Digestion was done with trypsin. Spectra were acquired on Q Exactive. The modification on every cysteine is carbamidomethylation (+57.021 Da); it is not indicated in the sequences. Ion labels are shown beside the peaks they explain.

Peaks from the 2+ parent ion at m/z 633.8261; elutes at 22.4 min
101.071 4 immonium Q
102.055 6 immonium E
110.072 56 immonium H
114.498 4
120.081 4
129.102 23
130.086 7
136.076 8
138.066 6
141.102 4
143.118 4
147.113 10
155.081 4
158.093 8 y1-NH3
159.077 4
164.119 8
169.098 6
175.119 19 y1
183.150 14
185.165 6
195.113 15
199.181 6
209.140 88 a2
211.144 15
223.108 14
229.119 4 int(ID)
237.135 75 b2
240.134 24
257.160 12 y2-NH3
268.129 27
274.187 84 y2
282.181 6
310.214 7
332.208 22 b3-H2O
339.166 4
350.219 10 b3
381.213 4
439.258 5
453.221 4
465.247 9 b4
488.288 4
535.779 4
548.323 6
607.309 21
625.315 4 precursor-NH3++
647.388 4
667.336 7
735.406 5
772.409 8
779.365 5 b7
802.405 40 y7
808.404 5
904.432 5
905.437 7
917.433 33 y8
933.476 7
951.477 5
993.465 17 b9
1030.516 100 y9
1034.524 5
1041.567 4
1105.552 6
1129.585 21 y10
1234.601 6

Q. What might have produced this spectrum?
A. HVIDGQEVDVR [99%]

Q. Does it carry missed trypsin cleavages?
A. None present.

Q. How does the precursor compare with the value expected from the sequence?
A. Taking 633.8255 as the calculated m/z, the error equals +1.0 ppm.

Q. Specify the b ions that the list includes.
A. b2, b3, b4, b7 and b9.

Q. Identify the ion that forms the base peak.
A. m/z 1030.516, ion y9, the last 9 residues (IDGQEVDVR), charge 1+.